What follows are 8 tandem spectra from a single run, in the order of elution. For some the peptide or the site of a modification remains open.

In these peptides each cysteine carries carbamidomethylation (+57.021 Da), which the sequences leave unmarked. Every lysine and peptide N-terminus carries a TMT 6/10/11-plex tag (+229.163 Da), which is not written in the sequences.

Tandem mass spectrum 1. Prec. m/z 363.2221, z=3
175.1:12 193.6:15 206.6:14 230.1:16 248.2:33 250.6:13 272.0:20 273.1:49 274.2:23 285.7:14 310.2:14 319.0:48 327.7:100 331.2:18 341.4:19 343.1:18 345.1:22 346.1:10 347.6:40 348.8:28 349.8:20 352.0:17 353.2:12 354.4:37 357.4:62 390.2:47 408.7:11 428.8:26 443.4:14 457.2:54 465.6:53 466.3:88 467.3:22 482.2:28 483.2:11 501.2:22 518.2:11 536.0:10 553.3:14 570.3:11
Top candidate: RIAQASGR (almost certain)
Formula: C42[13C]4H83N16[15N]O13
Bonds covered: 6 of 7
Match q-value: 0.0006
Order not fixed by the main ion series: I2-A3
Identified fragments: 175.1 (y1); 193.6 (b1(2+)); 285.7 (b3(2+)); 319.0 (y3); 352.0 (y7(2+)); 357.4 (p-H2O(3+)); 390.2 (y4); 428.8 (b6(2+)); 457.2 (b7(2+)); 518.2 (y5); 570.3 (b3)

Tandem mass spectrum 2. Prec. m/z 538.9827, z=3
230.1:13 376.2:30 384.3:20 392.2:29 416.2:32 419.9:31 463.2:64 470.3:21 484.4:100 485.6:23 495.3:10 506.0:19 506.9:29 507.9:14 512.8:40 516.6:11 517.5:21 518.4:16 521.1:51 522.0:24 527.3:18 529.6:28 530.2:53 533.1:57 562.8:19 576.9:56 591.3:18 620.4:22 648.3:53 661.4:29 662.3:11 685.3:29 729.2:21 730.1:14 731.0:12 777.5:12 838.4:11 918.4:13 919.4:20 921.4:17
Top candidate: RAAPAAAEGQSK (almost certain)
Formula: C63[13C]8H121N19[15N]2O21
Bonds covered: 7 of 11
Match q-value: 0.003
Order not fixed by the main ion series: R1-A5
Identified fragments: 376.2 (y1); 384.3 (b6(2+)); 419.9 (b7(2+)); 463.2 (y2); 484.4 (b8(2+)); 512.8 (b9(2+)); 533.1 (p-H2O(3+)); 576.9 (b10(2+)); 591.3 (y3); 620.4 (b11(2+)); 648.3 (y4); 777.5 (y5); 838.4 (b7); 919.4 (y7)

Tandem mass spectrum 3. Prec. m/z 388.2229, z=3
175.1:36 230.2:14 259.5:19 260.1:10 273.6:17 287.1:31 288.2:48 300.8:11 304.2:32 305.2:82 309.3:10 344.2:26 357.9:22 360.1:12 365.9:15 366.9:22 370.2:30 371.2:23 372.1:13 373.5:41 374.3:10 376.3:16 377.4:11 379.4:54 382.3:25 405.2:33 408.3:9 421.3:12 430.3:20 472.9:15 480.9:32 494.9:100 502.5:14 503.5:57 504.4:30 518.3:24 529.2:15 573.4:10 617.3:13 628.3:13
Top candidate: RCVLTER (highly likely)
Formula: C45[13C]4H88N15[15N]O14S
Bonds covered: 4 of 6
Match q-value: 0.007
Order not fixed by the main ion series: R1-C2, V3-L4
Identified fragments: 175.1 (y1); 304.2 (y2); 309.3 (y5(2+)); 382.3 (p-H2O(3+)); 405.2 (y3); 430.3 (b5(2+)); 494.9 (b6(2+)); 518.3 (y4 or a2); 529.2 (b2-NH3); 617.3 (y5 or a3); 628.3 (b3-NH3)

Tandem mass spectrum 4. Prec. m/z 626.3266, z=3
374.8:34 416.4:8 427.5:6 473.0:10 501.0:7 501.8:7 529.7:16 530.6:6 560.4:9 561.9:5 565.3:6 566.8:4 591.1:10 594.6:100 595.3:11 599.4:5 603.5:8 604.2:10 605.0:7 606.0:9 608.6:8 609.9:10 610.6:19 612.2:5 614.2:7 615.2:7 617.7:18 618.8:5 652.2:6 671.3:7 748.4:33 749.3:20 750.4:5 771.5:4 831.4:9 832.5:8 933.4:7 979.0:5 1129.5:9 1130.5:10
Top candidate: QDVVCIGGAPPGANHR (more likely than not)
Identified fragments: 374.8 (y7(2+)); 473.0 (b2 or b6(2+)); 529.7 (b8(2+)); 565.3 (b9(2+)); 604.2 (y12(2+)); 671.3 (b4); 748.4 (y7); 749.3 (y7 iso1); 831.4 (b5); 933.4 (y10); 1129.5 (b9)

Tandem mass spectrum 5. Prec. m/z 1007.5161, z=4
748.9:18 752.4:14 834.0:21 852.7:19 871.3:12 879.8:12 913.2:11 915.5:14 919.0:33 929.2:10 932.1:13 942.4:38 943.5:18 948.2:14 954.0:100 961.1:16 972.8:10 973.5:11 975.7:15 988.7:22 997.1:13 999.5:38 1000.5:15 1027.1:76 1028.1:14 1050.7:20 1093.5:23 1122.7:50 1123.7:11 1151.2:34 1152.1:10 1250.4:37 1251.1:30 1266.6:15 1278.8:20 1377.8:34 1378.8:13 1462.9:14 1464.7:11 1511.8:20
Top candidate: unassigned

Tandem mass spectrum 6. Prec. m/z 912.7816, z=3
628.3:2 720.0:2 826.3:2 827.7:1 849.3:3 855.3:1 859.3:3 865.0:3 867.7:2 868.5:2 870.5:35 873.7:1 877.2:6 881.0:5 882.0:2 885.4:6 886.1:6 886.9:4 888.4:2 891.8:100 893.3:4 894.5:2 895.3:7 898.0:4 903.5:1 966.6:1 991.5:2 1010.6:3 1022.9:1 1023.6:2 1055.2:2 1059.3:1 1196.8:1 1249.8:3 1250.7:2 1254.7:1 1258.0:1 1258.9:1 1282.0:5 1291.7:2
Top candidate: no peptide assigned

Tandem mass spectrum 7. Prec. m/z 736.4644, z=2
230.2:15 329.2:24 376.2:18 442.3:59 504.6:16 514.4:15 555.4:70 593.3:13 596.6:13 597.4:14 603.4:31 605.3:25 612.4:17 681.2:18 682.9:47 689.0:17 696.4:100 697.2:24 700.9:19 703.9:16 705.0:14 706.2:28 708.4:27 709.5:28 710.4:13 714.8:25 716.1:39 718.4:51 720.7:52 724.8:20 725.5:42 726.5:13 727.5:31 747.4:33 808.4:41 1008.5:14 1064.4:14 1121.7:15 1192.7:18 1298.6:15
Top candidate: no peptide assigned

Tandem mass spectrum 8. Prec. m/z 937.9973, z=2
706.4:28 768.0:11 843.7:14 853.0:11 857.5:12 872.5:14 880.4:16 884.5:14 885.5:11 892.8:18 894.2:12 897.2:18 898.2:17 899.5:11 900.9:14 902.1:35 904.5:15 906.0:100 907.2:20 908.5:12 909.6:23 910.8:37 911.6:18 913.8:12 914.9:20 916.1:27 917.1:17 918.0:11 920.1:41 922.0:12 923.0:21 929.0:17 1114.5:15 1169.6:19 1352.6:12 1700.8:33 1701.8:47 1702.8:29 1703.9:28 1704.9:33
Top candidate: none found

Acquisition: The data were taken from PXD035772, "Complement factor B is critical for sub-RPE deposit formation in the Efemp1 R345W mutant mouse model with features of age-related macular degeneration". The sample material stems from Mus musculus. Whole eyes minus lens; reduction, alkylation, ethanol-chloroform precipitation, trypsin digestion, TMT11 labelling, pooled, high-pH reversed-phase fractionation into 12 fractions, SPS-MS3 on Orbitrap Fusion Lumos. Protease used: trypsin. Recorded with CID fragmentation (instrument: Orbitrap Fusion Lumos). MS2 resolution: low (0.5 m/z tolerance).